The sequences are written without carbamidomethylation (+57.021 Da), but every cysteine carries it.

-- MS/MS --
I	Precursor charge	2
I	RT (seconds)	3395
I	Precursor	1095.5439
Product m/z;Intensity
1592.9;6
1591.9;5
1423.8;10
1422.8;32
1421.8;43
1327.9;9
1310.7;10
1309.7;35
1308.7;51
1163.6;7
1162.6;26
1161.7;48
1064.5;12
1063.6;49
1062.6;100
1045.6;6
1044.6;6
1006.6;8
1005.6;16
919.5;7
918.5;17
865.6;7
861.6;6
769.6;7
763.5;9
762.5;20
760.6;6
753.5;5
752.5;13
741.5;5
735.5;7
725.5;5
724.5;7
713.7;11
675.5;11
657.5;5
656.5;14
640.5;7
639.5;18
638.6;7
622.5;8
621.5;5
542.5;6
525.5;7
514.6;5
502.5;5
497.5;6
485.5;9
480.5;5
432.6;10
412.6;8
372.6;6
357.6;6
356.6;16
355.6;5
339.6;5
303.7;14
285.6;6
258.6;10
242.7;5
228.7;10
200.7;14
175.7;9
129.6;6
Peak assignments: 432.6: y4; 675.5: y7; 762.5: y8; 861.6: y9; 918.5: y10; 1005.6: y11; 1062.6: y12; 1161.7: y13; 1308.7: y14; 1421.8: y15; 1591.9: y17; 356.6: b3; 485.5: b4; 656.5: b6; 769.6: b7; 1044.6: y12-H2O; 638.6: b6-H2O; 639.5: b6-NH3; 752.5: b7-NH3; 865.6: b8-NH3; 741.5: a7; 357.6: b3 13C; 640.5: b6-NH3 13C; 753.5: b7-NH3 13C; 763.5: y8 13C; 919.5: y10 13C; 1006.6: y11 13C; 1063.6: y12 13C; 1162.6: y13 13C; 1309.7: y14 13C; 1422.8: y15 13C; 1592.9: y17 13C
Proposed sequence: NLQENGILFVGSGVSGGEEGAR - 0.99
Modifications: none
Formula: C92H148N28O34
Theoretical neutral mass: 2189.0713 Da
Precursor error: +0.9 ppm
Backbone bonds with an ion: 14 of 21
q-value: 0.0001
Taxon: Exaiptasia diaphana
Order taken from the database: N1-Q3, G16-E18, E19-R22

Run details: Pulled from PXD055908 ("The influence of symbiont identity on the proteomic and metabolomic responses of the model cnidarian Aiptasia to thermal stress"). Species sampled: Exaiptasia diaphana. Experimental condition: material: host tissue fraction (symbionts removed). The digesting enzyme was trypsin. Measured on Orbitrap Fusion Lumos (HCD). Fragment m/z values are accurate only to about 0.5.